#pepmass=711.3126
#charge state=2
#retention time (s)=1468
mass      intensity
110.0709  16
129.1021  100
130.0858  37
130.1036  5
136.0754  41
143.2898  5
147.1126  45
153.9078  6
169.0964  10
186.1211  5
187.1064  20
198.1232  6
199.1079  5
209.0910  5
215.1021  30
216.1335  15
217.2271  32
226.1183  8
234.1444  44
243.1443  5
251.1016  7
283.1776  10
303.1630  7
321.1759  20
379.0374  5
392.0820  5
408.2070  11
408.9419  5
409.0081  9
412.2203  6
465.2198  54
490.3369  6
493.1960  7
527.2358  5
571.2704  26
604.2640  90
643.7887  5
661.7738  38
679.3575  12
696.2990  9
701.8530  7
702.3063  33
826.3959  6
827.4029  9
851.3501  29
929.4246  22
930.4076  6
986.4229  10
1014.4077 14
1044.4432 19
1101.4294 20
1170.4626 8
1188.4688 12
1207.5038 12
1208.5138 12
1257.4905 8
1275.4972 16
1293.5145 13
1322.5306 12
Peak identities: 129.10 y1-H2O; 130.09 y1-NH3; 130.10 y1-H2O isotope; 136.08 Imm-Y; 147.11 y1; 187.11 a2; 215.10 b2; 216.13 y2-H2O; 234.14 y2; 251.10 YS internal; 303.16 y3-H2O; 321.18 y3; 408.21 y4; 465.22 y8²⁺; 493.20 b4; 571.27 y5; 604.26 y10²⁺; 661.77 y11²⁺; 702.31 precursor-H2O²⁺; 851.35 b7; 929.42 y8; 986.42 a8; 1014.41 b8; 1044.44 y9; 1101.43 b9; 1170.46 b10-H2O; 1188.47 b10; 1207.50 y10; 1208.51 y10 isotope; 1257.49 b11-H2O; 1275.50 b11; 1322.53 y11
Possible sequences:
  VDYDSRDYSSSK, probability 99%
Chemical formula: C59H88N16O25
Calculated mass: 1420.6107 Da
Mass error: -0.0 ppm
Explained intensity: 79%
Measured neutral mass: 1420.611 Da

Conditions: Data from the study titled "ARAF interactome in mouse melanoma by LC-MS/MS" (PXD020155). Sample origin: Mus musculus. Sample details: strain: NRAS-mutated mouse melanoma cells; material: cultured melanoma cells; medium: HAM F-12 with 10% fetal bovine serum; extract: anti-ARAF immunoprecipitation, on-bead tryptic digest. Protein cleavage by trypsin. MS instrument: Q Exactive HF-X | fragmentation: HCD.